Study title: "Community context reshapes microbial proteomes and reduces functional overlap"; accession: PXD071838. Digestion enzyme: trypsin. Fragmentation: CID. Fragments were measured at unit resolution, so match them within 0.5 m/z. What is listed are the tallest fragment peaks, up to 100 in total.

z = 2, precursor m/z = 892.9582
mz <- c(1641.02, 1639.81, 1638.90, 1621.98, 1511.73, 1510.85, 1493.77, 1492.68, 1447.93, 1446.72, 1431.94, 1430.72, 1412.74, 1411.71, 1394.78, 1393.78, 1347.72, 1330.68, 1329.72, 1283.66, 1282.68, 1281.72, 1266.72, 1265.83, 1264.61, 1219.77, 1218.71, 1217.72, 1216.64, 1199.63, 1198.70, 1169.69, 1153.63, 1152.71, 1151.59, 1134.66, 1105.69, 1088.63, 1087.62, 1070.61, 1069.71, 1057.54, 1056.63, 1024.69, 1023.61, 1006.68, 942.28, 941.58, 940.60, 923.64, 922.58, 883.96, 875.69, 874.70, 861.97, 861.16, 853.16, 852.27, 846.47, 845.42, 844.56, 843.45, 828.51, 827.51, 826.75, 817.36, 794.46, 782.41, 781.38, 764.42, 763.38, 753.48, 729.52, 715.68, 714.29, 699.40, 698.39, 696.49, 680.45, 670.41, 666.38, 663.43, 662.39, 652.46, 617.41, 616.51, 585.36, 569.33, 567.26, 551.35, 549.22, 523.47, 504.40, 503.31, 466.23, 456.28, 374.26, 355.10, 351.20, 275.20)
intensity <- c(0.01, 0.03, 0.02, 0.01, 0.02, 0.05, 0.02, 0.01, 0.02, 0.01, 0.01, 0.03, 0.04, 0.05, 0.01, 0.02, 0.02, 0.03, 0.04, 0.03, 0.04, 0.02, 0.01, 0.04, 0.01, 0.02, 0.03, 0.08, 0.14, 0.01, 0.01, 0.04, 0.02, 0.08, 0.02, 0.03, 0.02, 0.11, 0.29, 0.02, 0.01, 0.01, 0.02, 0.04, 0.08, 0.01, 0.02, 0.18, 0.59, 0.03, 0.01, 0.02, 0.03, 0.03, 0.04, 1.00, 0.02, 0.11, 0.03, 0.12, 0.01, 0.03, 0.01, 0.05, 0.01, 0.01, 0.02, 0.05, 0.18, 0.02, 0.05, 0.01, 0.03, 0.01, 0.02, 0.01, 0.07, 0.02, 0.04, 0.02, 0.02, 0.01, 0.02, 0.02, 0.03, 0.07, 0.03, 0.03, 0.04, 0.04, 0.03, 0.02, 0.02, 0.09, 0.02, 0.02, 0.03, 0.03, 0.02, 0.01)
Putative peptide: [Gln->pyro-Glu]-QKDTLEM[Oxidation]PNLIEVQK, very strong, 99%
PTMs: cyclisation to pyroglutamate on the N-terminus and oxidation on M7; Calculated mass: 1783.9026 Da; Precursor error: -0.4 ppm; Protein: DNA-directed RNA polymerase subunit beta (rpoB, A0A1M5ZRY5); Location: 22-36; Protein's organism: Butyrivibrio fibrisolvens; Observed mass: 1783.902 Da
Peak annotations: b_3 at 355.10 | y_3 at 374.26 | y_4 at 503.31 | y_4 iso1 at 504.40 | b_5-18 at 551.35 | b_5 at 569.33 | y_5 at 616.51 | y_5 iso1 at 617.41 | a_6 at 670.41 | b_6-18 at 680.45 | b_6 at 698.39 | b_6 iso1 at 699.40 | y_6 at 729.52 | b_7-18 at 827.51 | b_7-18 iso1 at 828.51 | y_7 at 843.45 | y_7 iso1 at 844.56 | b_7 at 845.42 | b_7 iso1 at 846.47 | y_8-17 at 923.64 | y_8 at 940.60 | y_8 iso1 at 941.58 | y_9-17 at 1070.61 | y_9 at 1087.62 | y_9 iso1 at 1088.63 | b_10-17 at 1152.71 | b_10-17 iso1 at 1153.63 | b_10 at 1169.69 | y_10 at 1216.64 | y_10 iso1 at 1217.72 | b_11 at 1282.68 | b_11 iso1 at 1283.66 | y_11 at 1329.72 | y_11 iso1 at 1330.68 | b_12 at 1411.71 | y_12 at 1430.72 | b_13-17 at 1493.77 | b_13 at 1510.85 | b_13 iso1 at 1511.73 | b_14 at 1638.90